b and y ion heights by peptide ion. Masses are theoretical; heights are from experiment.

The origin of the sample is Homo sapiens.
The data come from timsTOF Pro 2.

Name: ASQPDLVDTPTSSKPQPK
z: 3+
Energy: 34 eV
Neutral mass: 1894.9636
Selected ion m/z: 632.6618
244.166 ... 48% y2;
287.135 ... 28% b3;
436.745 ... 37% y8(2+);
469.277 ... 9% y4;
485.272 ... 40% y9(2+);
499.215 ... 36% b5;
535.796 ... 41% y10(2+);
593.309 ... 48% y11(2+);
597.372 ... 27% y5;
612.299 ... 58% b6;
642.843 ... 78% y12(2+);
684.404 ... 35% y6;
699.385 ... 34% y13(2+);
711.367 ... 30% b7;
771.436 ... 29% y7;
805.425 ... 100% y15(2+);
872.484 ... 21% y8;
927.442 ... 34% b9;
969.536 ... 45% y9;
1070.584 ... 17% y10;
1185.611 ... 18% y11
$$$$

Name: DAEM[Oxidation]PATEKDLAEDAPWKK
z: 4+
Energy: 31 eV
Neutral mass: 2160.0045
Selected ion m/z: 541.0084
275.208 ... 33% y2;
316.114 ... 34% b3;
461.287 ... 27% y3;
529.287 ... 23% y9(2+);
558.340 ... 29% y4;
586.801 ... 37% y10(2+);
629.377 ... 100% y5;
650.848 ... 23% y11(2+);
715.370 ... 24% y12(2+);
744.404 ... 21% y6;
765.894 ... 28% y13(2+);
801.412 ... 39% y14(2+);
849.938 ... 57% y15(2+);
861.329 ... 25% b8;
873.446 ... 32% y7;
923.456 ... 22% y16(2+);
944.484 ... 17% y8;
1057.568 ... 18% y9;
1104.451 ... 18% b10;
1172.595 ... 19% y10;
1300.690 ... 28% y11
$$$$

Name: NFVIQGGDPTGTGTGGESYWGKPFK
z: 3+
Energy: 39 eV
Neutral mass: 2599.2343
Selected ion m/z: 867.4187
262.119 ... 60% b2;
361.187 ... 63% b3;
391.234 ... 100% y3;
474.271 ... 77% b4;
576.350 ... 43% y5;
602.330 ... 50% b5;
659.351 ... 46% b6;
707.344 ... 56% y13(2+);
762.430 ... 42% y6;
831.400 ... 55% b8;
885.428 ... 42% y17(2+);
928.452 ... 34% b9;
942.942 ... 32% y18(2+);
971.453 ... 45% y19(2+);
999.963 ... 44% y20(2+);
1012.525 ... 25% y8;
1063.993 ... 40% y21(2+);
1120.535 ... 95% y22(2+);
1170.069 ... 50% y23(2+);
1244.591 ... 17% b13;
1255.611 ... 28% y11
$$$$

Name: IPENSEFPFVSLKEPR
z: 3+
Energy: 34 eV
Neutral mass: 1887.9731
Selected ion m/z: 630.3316
272.172 ... 30% y2;
321.700 ... 58% y5(2+);
401.214 ... 38% y3;
454.230 ... 28% b4;
529.309 ... 76% y4;
536.811 ... 38% y9(2+);
610.345 ... 15% y10(2+);
642.393 ... 26% y5;
670.304 ... 23% b6;
674.867 ... 31% y11(2+);
718.383 ... 55% y12(2+);
729.425 ... 100% y6;
775.404 ... 24% y13(2+);
809.412 ... 34% b14(2+);
817.373 ... 43% b7;
828.494 ... 24% y7;
888.452 ... 37% y15(2+);
975.562 ... 54% y8;
1061.494 ... 24% b9;
1072.615 ... 17% y9;
1219.683 ... 30% y10
$$$$

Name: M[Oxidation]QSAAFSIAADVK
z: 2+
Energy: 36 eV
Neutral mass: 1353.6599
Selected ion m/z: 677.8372
246.181 ... 52% y2;
361.208 ... 36% y3;
363.133 ... 37% b3;
503.282 ... 22% y5;
505.208 ... 53% b5;
616.366 ... 60% y6;
703.398 ... 100% y7;
739.308 ... 41% b7;
850.467 ... 27% y8;
921.504 ... 16% y9;
992.541 ... 42% y10;
1079.573 ... 43% y11;
1207.632 ... 24% y12
$$$$

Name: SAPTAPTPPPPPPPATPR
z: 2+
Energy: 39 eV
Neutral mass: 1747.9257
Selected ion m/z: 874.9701
428.214 ... 75% b5;
525.267 ... 36% b6;
541.309 ... 79% y5;
626.314 ... 100% b7;
638.362 ... 42% y6;
723.367 ... 72% b8;
735.415 ... 95% y7;
929.520 ... 46% y9;
1026.573 ... 16% y10;
1123.626 ... 19% y11;
1208.631 ... 48% b13;
1224.674 ... 62% y12;
1321.726 ... 46% y13
$$$$

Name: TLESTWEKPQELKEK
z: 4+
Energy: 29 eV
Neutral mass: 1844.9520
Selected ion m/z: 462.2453
276.155 ... 75% y2;
404.250 ... 56% y3;
431.214 ... 72% b4;
500.295 ... 89% y8(2+);
517.334 ... 60% y4;
532.261 ... 80% b5;
564.817 ... 77% y9(2+);
646.377 ... 39% y5;
657.856 ... 82% y10(2+);
708.380 ... 53% y11(2+);
751.896 ... 64% y12(2+);
774.436 ... 47% y6;
816.417 ... 100% y13(2+);
847.383 ... 39% b7;
871.488 ... 57% y7;
999.583 ... 47% y8
$$$$

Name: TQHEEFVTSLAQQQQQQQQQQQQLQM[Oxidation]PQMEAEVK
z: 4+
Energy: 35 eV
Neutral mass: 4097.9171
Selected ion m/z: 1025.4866
246.181 ... 54% y2;
375.224 ... 54% y3;
446.261 ... 49% y4;
466.231 ... 71% y8(2+);
575.304 ... 70% y5;
603.778 ... 82% y10(2+);
660.320 ... 51% y11(2+);
686.331 ... 38% b12(2+);
706.344 ... 37% y6;
724.350 ... 100% y12(2+);
750.360 ... 44% b13(2+);
772.326 ... 38% b6;
814.389 ... 25% b14(2+);
852.408 ... 49% y14(2+);
871.394 ... 64% b7;
931.455 ... 57% y8;
942.448 ... 42% b16(2+);
972.442 ... 26% b8;
1044.496 ... 80% y17(2+);
1078.491 ... 35% y9;
1108.525 ... 48% y18(2+);
1172.558 ... 44% b10;
1198.565 ... 85% b20(2+);
1206.549 ... 25% y10;
1243.595 ... 62% b11;
1300.613 ... 33% y21(2+);
1319.633 ... 29% y11;
1326.624 ... 48% b22(2+);
1447.195 ... 51% b24(2+);
1584.742 ... 48% b26(2+)
$$$$

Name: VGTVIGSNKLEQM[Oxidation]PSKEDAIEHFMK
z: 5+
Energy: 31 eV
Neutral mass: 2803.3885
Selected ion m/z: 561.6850
258.145 ... 100% b3;
357.213 ... 63% b4;
425.222 ... 48% y3;
562.281 ... 33% y4;
614.351 ... 42% b7;
667.824 ... 57% y11(2+);
691.323 ... 86% y5;
716.350 ... 68% y12(2+);
779.401 ... 62% b15(2+);
789.868 ... 61% y13(2+);
804.407 ... 44% y6;
875.444 ... 33% y7;
974.961 ... 56% y16(2+);
990.471 ... 41% y8;
1119.514 ... 34% y9;
1168.057 ... 45% y20(2+);
1334.641 ... 36% y11
$$$$

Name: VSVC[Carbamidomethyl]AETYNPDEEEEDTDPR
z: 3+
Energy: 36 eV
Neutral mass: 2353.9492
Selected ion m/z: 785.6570
272.172 ... 97% y2;
286.176 ... 62% b3;
387.199 ... 44% y3;
488.246 ... 36% y4;
517.244 ... 100% b5;
560.225 ... 60% y9(2+);
603.273 ... 75% y5;
646.286 ... 53% b6;
666.265 ... 54% y11(2+);
723.287 ... 57% y12(2+);
732.316 ... 54% y6;
747.334 ... 57% b7;
855.342 ... 11% y14(2+);
861.358 ... 40% y7;
910.398 ... 43% b8;
919.864 ... 4% y15(2+);
990.401 ... 40% y8;
1024.440 ... 41% b9;
1119.444 ... 37% y9;
1234.471 ... 20% y10;
1236.520 ... 55% b11;
1331.523 ... 66% y11;
1365.563 ... 42% b12
$$$$